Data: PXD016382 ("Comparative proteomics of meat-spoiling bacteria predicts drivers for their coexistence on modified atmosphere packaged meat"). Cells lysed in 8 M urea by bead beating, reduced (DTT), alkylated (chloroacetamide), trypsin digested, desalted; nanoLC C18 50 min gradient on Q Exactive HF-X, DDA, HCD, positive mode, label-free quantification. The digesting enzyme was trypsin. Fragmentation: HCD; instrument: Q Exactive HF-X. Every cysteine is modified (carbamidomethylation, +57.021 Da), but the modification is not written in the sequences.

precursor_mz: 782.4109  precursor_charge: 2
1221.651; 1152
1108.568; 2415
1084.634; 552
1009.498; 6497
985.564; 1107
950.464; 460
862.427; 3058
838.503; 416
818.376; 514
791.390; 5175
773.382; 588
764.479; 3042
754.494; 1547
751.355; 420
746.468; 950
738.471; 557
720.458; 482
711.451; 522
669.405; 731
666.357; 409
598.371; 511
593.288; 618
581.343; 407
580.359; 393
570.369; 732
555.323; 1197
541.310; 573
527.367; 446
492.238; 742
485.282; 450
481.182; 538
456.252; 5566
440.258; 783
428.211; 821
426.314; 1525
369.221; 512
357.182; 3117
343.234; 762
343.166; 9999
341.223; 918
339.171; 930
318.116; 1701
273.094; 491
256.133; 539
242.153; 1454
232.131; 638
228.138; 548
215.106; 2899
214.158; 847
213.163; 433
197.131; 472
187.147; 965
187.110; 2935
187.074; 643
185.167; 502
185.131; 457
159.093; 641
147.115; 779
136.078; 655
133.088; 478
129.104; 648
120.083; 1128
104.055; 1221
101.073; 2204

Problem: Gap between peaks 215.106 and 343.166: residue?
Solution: Here the gap is 128.060, a match for glutamine (Q) with its residue mass of 128.059.

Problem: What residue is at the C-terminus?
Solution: It is lysine (K).

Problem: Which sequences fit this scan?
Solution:
- DVQLVFAPTTSEEK	99%

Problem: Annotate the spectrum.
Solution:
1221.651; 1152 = y11+
1108.568; 2415 = y10+
1084.634; 552 = ?
1009.498; 6497 = y9+
985.564; 1107 = ?
950.464; 460 = ?
862.427; 3058 = y8+
838.503; 416 = ?
818.376; 514 = ?
791.390; 5175 = y7+
773.382; 588 = y7-H2O+
764.479; 3042 = ?
754.494; 1547 = ?
751.355; 420 = ?
746.468; 950 = ?
738.471; 557 = ?
720.458; 482 = ?
711.451; 522 = ?
669.405; 731 = ?
666.357; 409 = y12-H2O++
598.371; 511 = ?
593.288; 618 = y5+
581.343; 407 = ?
580.359; 393 = ?
570.369; 732 = ?
555.323; 1197 = b5+
541.310; 573 = ?
527.367; 446 = ?
492.238; 742 = y4+
485.282; 450 = ?
481.182; 538 = ?
456.252; 5566 = b4+
440.258; 783 = ?
428.211; 821 = ?
426.314; 1525 = ?
369.221; 512 = ?
357.182; 3117 = ?
343.234; 762 = ?
343.166; 9999 = b3+
341.223; 918 = VQL internal
339.171; 930 = ?
318.116; 1701 = ?
273.094; 491 = ?
256.133; 539 = ?
242.153; 1454 = QL internal
232.131; 638 = ?
228.138; 548 = VQ internal
215.106; 2899 = b2+
214.158; 847 = QL-CO internal
213.163; 433 = LV internal
197.131; 472 = ?
187.147; 965 = ?
187.110; 2935 = a2+
187.074; 643 = ?
185.167; 502 = LV-CO internal
185.131; 457 = ?
159.093; 641 = ?
147.115; 779 = y1+
136.078; 655 = ?
133.088; 478 = ?
129.104; 648 = y1-H2O+
120.083; 1128 = F immonium
104.055; 1221 = ?
101.073; 2204 = Q immonium

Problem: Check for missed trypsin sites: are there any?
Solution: Zero.

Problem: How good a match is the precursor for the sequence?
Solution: The error is +15.6 ppm relative to the theoretical m/z of 782.3987.

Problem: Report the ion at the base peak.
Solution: The peak at m/z 343.166 belongs to b3+, i.e. the first 3 residues (DVQ), charge 1+.